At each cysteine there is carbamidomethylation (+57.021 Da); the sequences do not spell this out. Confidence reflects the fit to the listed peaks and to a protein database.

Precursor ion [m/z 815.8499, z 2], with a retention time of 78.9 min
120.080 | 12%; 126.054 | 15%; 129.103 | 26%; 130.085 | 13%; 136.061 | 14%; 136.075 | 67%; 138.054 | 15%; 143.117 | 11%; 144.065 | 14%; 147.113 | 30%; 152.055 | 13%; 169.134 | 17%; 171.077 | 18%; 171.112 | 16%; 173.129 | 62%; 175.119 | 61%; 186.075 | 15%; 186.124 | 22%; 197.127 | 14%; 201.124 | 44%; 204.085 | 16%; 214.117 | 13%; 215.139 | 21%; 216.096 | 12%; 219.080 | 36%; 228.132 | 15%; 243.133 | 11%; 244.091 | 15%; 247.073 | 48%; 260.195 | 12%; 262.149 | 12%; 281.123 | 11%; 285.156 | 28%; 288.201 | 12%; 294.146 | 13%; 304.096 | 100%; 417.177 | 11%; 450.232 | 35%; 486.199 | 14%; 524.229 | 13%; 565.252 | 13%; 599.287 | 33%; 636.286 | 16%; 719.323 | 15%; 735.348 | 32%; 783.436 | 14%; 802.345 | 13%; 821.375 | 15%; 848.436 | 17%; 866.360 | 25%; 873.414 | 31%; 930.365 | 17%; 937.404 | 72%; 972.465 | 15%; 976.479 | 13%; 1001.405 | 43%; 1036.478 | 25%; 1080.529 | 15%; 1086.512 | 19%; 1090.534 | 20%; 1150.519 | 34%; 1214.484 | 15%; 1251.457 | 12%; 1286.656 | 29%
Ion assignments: 175.119 [y1] | 262.149 [y2] | 450.232 [y4] | 565.252 [y5] | 636.286 [y6] | 930.365 [y8] | 1001.405 [y9] | 247.073 [b2] | 304.096 [b3] | 417.177 [b4] | 866.360 [y8-CH4SO] | 937.404 [y9-CH4SO] | 1150.519 [y11-CH4SO] | 1251.457 [b12-NH3] | 219.080 [a2] | 285.156 [int. GLN]
Candidates:
* DMGLNVAM[+15.9949]M[+15.9949]ADSTSR (very high, 99%)
Mods: oxidation on M8 and oxidation on M9
Formula: C62H107N19O26S3
Precursor error: +3.4 ppm
Species: Caenorhabditis elegans
Observed mass: 1629.685 Da
Order not shown by the fragments: D1-M2, N5-V6, S12-T13

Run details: Species listed for the study: Caenorhabditis elegans and Homo sapiens. The proteins underwent trypsin digestion. Peptides were fragmented with HCD and the spectra were recorded on Q Exactive HF.